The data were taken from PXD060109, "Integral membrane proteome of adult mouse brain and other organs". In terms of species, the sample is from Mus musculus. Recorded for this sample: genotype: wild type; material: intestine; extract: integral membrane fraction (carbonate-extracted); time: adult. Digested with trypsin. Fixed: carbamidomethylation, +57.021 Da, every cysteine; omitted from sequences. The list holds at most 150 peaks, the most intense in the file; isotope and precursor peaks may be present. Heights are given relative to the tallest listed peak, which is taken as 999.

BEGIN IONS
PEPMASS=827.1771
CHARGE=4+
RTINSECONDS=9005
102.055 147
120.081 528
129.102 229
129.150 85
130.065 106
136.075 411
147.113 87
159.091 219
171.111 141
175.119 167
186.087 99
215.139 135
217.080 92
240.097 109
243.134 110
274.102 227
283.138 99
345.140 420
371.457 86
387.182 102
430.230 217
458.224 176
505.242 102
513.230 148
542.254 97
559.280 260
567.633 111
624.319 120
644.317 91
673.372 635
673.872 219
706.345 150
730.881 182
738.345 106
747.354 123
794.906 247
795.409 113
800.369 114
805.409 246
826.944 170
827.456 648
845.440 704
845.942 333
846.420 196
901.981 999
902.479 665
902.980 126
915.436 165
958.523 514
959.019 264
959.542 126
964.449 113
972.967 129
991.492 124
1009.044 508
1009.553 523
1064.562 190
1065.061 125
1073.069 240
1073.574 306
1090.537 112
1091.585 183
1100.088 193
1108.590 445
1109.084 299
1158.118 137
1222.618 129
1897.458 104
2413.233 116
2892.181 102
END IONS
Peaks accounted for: 175.119 [y1 +R] | 559.280 [y5] | 706.345 [y6 +F] | 805.409 [y7 +V] | 991.492 [y8 +W] | 673.372 [y11(2+) +VRV] | 730.881 [y12(2+) +D] | 794.906 [y13(2+) +Q] | 845.440 [y14(2+) +T] | 901.981 [y15(2+) +L] | 958.523 [y16(2+) +L] | 1009.044 [y17(2+) +T] | 1073.069 [y18(2+) +Q] | 1108.590 [y19(2+) +A] | 274.102 [b3 +TGD] | 345.140 [b4 +A] | 458.224 [b5 +I] | 644.317 [b7 +SV] | 1158.118 [b22(2+)] | 542.254 [y5-NH3] | 1064.562 [y18-NH3(2+)] | 1100.088 [y19-NH3(2+)] | 430.230 [a5] | 171.111 [int VA] | 215.139 [int TL] | 217.080 [int SE] | 102.055 [immonium E] | 120.081 [immonium F] | 159.091 [immonium W] | 673.872 [y11(2+) isotope] | 795.409 [y13(2+) isotope] | 845.942 [y14(2+) isotope] | 902.479 [y15(2+) isotope] | 902.980 [y15(2+) 2nd isotope] | 959.019 [y16(2+) isotope] | 1009.553 [y17(2+) isotope] | 1065.061 [y18-NH3(2+) isotope] | 1073.574 [y18(2+) isotope] | 1109.084 [y19(2+) isotope]
Assignment: TGDAISVMSEVAQTLLTQDVRVWVFPEGTR (very strong)
Modified residues: none; Molecular formula: C145H233N39O47S; Theoretical neutral mass: 3304.6762 Da; Precursor mass error: +0.9 ppm; Species: Mus musculus; Precursor neutral mass: 3304.679 Da; Stretches of unproven order: T1-D3, S6-V7, M8-V11, V20-V22, P26-T29